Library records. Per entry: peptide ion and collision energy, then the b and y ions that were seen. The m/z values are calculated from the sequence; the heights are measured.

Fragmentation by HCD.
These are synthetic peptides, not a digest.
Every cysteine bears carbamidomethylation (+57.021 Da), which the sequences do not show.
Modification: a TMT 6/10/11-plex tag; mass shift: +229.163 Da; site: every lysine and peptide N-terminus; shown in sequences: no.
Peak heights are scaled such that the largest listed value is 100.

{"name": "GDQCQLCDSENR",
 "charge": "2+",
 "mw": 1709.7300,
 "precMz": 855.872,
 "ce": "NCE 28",
 "mz_values": [175.119, 287.192, 289.162, 402.219, 418.204, 505.237, 530.277, 620.263, 690.308, 780.294, 818.366, 893.378, 931.451, 1021.437, 1091.481, 1181.467, 1206.508, 1309.526, 1422.583],
 "intensity_values": [10, 3, 36, 57, 3, 100, 6, 6, 4, 9, 13, 4, 15, 1, 6, 3, 42, 15, 9],
 "assignment": ["y1", "b1", "y2", "b2", "y3", "y4", "b3", "y5", "b4", "y6", "b5", "y7", "b6", "y8", "b7", "y9", "b8", "y10", "b10"]}

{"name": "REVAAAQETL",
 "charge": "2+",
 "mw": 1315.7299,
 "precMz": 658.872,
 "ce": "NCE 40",
 "mz_values": [132.102, 233.150, 378.732, 386.271, 414.250, 478.280, 515.314, 542.801, 593.325, 614.382, 685.419, 756.457, 827.494, 955.552, 1084.595],
 "intensity_values": [24, 36, 35, 10, 39, 100, 6, 53, 9, 4, 9, 19, 29, 14, 7],
 "assignment": ["y1", "y2", "b5 2+", "b1", "b6 2+", "b7 2+", "b2", "b8 2+", "b9 2+", "b3", "b4", "b5", "b6", "b7", "b8"]}

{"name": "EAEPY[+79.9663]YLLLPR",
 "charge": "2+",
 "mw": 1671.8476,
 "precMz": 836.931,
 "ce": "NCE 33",
 "mz_values": [175.119, 272.172, 359.213, 385.256, 430.250, 498.340, 557.788, 559.292, 611.424, 656.345, 774.487, 899.375, 1062.438, 1114.570, 1175.522, 1243.612, 1288.606, 1314.649, 1401.690],
 "intensity_values": [14, 94, 49, 50, 40, 12, 3, 100, 3, 2, 3, 7, 10, 40, 13, 3, 18, 14, 13],
 "assignment": ["y1", "y2", "b1", "y3", "b2", "y4", "y8 2+", "b3", "y5", "b4", "y6", "b5", "b6", "y8", "b7", "y9", "b8", "y10", "b9"]}

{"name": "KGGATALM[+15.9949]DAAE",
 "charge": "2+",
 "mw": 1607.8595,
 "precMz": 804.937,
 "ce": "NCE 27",
 "mz_values": [148.060, 219.098, 290.135, 472.800, 529.342, 552.197, 587.428, 602.860, 660.373, 665.281, 695.892, 701.471, 731.410, 873.556, 944.593, 1057.677, 1204.712],
 "intensity_values": [2, 4, 1, 9, 19, 2, 4, 22, 100, 1, 93, 1, 84, 3, 5, 7, 2],
 "assignment": ["y1", "y2", "y3", "b6 2+", "b7 2+", "y5", "b1", "b8 2+", "b9 2+", "y6", "b10 2+", "b3", "b11 2+", "b5", "b6", "b7", "b8"]}

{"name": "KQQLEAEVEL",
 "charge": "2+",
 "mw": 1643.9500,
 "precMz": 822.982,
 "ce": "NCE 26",
 "mz_values": [261.145, 360.213, 543.340, 578.858, 587.428, 643.379, 692.914, 715.487, 757.435, 843.545, 956.629, 1085.672, 1156.709, 1285.752, 1384.820],
 "intensity_values": [2, 1, 26, 21, 3, 100, 65, 1, 62, 3, 2, 3, 2, 5, 2],
 "assignment": ["y2", "y3", "b5 2+", "b6 2+", "b1", "b7 2+", "b8 2+", "b2", "b9 2+", "b3", "b4", "b5", "b6", "b7", "b8"]}

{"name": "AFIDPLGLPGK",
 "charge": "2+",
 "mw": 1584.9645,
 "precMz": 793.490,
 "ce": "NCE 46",
 "mz_values": [301.207, 376.276, 433.297, 448.276, 530.350, 561.360, 643.434, 676.387, 700.456, 773.440, 813.540, 886.524, 910.592, 943.545],
 "intensity_values": [95, 28, 12, 74, 100, 18, 6, 73, 8, 4, 3, 4, 6, 6],
 "assignment": ["b1", "y1", "y2", "b2", "y3", "b3", "y4", "b4", "y5", "b5", "y6", "b6", "y7", "b7"]}

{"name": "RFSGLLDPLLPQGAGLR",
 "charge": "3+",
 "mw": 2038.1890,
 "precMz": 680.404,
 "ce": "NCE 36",
 "mz_values": [175.119, 339.200, 349.701, 386.271, 395.742, 406.243, 416.262, 452.284, 473.283, 509.798, 558.324, 601.342, 614.866, 671.408, 677.393, 698.394, 790.477, 811.478, 812.475, 903.561, 924.562, 1018.588, 1021.615, 1136.642, 1228.725, 1341.809],
 "intensity_values": [5, 2, 12, 1, 5, 2, 1, 6, 8, 100, 29, 9, 23, 6, 1, 75, 5, 13, 4, 3, 4, 26, 34, 2, 6, 2],
 "assignment": ["y1", "b4 2+", "y7 2+", "b1", "b5 2+", "y8 2+", "y4", "b6 2+", "y5", "b7 2+", "b8 2+", "y6", "b9 2+", "b10 2+", "b4", "y7", "b5", "y8", "b13 2+", "b6", "y9", "b7", "y10", "y11", "b9", "b10"]}

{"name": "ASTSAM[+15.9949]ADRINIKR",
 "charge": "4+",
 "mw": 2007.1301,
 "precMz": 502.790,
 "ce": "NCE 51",
 "mz_values": [175.119, 266.692, 301.207, 323.234, 343.568, 380.256, 381.910, 388.239, 405.589, 436.798, 489.287, 514.848, 576.319, 607.880, 647.356, 759.504],
 "intensity_values": [100, 3, 47, 2, 12, 8, 2, 39, 5, 14, 30, 5, 32, 3, 12, 2],
 "assignment": ["y1", "y2 2+", "b1", "y3 2+", "y6 3+", "y4 2+", "y7 3+", "b2", "y8 3+", "y5 2+", "b3", "y6 2+", "b4", "y8 2+", "b5", "y4"]}

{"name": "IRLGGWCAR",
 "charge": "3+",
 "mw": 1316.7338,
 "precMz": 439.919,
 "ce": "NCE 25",
 "mz_values": [175.119, 203.597, 246.156, 250.181, 296.637, 306.723, 325.147, 335.234, 343.254, 363.745, 406.187, 410.200, 456.784, 488.251, 536.800, 572.318, 592.266, 649.287, 706.309, 819.393],
 "intensity_values": [60, 7, 18, 42, 23, 6, 10, 7, 14, 8, 75, 5, 17, 8, 100, 93, 36, 37, 59, 27],
 "assignment": ["y1", "y3 2+", "y2", "b2 2+", "y4 2+", "b3 2+", "y5 2+", "b4 2+", "b1", "b5 2+", "y3", "y7 2+", "b6 2+", "y8 2+", "b7 2+", "b8 2+", "y4", "y5", "y6", "y7"]}

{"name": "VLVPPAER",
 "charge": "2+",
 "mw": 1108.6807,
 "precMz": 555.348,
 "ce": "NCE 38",
 "mz_values": [175.119, 304.162, 329.239, 442.323, 472.251, 541.391, 569.304, 638.444, 668.373, 781.457, 806.534, 935.576],
 "intensity_values": [59, 3, 42, 58, 4, 100, 52, 1, 13, 28, 3, 4],
 "assignment": ["y1", "y2", "b1", "b2", "y4", "b3", "y5", "b4", "y6", "y7", "b6", "b7"]}

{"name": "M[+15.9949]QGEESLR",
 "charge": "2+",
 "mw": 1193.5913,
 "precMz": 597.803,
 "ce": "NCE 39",
 "mz_values": [175.119, 288.203, 375.235, 377.206, 504.278, 505.264, 562.286, 633.320, 690.342, 691.328, 818.400, 820.371, 907.403, 1020.487],
 "intensity_values": [100, 13, 52, 6, 33, 10, 4, 4, 23, 16, 32, 7, 11, 3],
 "assignment": ["y1", "y2", "y3", "b1", "y4", "b2", "b3", "y5", "y6", "b4", "y7", "b5", "b6", "b7"]}

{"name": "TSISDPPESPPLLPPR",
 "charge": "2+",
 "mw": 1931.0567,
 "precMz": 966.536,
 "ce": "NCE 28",
 "mz_values": [331.218, 369.224, 418.250, 482.309, 531.334, 600.343, 618.366, 733.393, 789.498, 830.446, 876.530, 1056.541, 1102.625, 1143.573, 1199.678, 1401.737, 1563.847],
 "intensity_values": [4, 9, 3, 1, 5, 2, 3, 100, 4, 1, 5, 2, 1, 2, 51, 1, 1],
 "assignment": ["b1", "y3", "b2", "y4", "b3", "y11 2+", "b4", "b5", "y7", "b6", "y8", "b8", "y10", "b9", "y11", "y13", "b13"]}